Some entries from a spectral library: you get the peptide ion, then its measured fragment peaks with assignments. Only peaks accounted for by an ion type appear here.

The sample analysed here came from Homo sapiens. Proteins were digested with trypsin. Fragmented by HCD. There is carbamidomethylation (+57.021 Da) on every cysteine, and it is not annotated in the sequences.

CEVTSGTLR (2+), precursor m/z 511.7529
290.081 100 [b2]
634.354 98 [y6]
733.422 85 [y7]
262.086 78 [a2]
533.306 39 [y5]
133.044 36 [a1]
175.120 28 [y1]
389.150 22 [b3]
446.274 19 [y4]
272.071 13 [b2-H2O]
862.465 12 [y8]
201.124 9 [int VT]
502.747 8 [precursor-H2O(2+)]
361.155 7 [a3]
102.056 6 [immonium E]
Confidence in the match: high, 99%